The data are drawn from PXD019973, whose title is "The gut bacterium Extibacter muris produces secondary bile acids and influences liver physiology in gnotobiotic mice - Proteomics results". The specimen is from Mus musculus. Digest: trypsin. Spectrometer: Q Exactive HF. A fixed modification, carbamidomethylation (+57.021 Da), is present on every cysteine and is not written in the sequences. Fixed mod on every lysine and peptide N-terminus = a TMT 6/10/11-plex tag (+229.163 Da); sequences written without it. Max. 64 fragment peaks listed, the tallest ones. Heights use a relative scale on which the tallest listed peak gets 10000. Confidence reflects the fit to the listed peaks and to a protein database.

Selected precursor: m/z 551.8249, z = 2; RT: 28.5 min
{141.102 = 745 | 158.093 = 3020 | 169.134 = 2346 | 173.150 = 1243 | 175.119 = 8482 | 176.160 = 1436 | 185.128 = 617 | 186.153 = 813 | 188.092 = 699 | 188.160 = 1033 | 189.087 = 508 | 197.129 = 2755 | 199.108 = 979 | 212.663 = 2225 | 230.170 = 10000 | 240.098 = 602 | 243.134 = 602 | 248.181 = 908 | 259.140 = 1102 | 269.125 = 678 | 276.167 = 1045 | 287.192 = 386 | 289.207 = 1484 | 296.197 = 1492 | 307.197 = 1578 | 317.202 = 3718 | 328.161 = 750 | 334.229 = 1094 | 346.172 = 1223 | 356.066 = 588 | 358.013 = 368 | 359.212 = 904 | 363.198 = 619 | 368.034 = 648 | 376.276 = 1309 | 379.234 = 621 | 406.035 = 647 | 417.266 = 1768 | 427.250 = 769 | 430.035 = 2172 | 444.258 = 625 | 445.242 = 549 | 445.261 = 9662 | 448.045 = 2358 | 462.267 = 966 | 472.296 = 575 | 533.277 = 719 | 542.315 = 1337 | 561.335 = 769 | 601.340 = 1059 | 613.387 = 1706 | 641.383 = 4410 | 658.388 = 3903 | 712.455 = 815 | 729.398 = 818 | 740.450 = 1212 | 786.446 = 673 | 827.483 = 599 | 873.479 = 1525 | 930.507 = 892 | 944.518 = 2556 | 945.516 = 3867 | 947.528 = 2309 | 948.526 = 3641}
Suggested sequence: SQPVVSTR 0.99
Mods: only the fixed ones | Elemental formula: C44[13C]4H84N13[15N]O15 | Share of listed intensity explained: 61% | Bond coverage: 7 of 7 | Protein: Protein FAM114A2 (Fam114a2, Q8VE88) | Taxon: Mus musculus | Observed mass: 1101.635 Da | Order not shown by the fragments: none
Annotated peaks:
y1-NH3 158.09
int PV-CO 169.13
y1 175.12
int ST 189.09
int PV 197.13
tag ion 230.17
y2-NH3 259.14
y2 276.17
a1 289.21
int PVV 296.20
b1 317.20
y3-NH3 346.17
y3 363.20
a2 417.27
b2-H2O 427.25
y4-H2O 444.26
y4-NH3 445.24
b2 445.26
y4 462.27
b3 542.32
y5 561.34
a4 613.39
b4 641.38
y6 658.39
a5 712.46
b5 740.45
y7 786.45
b6 827.48